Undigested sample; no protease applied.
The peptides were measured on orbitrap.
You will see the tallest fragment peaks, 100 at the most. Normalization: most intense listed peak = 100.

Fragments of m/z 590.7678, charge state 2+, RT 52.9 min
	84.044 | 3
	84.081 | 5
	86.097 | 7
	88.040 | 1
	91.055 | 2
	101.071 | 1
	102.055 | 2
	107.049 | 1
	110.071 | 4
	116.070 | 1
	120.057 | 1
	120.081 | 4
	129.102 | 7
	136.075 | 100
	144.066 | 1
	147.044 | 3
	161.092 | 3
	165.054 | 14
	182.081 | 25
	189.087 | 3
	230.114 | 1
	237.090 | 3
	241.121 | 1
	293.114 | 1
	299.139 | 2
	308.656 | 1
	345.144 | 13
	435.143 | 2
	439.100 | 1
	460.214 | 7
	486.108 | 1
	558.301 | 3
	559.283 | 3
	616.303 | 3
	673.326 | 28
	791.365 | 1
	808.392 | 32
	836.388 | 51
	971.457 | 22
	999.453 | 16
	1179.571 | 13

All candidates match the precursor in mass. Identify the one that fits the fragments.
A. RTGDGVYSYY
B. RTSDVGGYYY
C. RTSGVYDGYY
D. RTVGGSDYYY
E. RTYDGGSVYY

B
Matched fragment ions of the b and y series: 4 for A, 9 for B, 4 for C, 6 for D and 4 for E.

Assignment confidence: high, 99%
Annotation: [(182.081, "y1"), (345.144, "y2"), (460.214, "b4"), (559.283, "b5"), (616.303, "b6"), (308.656, "b6²⁺"), (673.326, "b7"), (836.388, "b8"), (999.453, "b9"), (808.392, "a8"), (971.457, "a9"), (161.092, "int. TS-CO"), (189.087, "int. TS"), (88.040, "imm D"), (136.075, "imm Y")]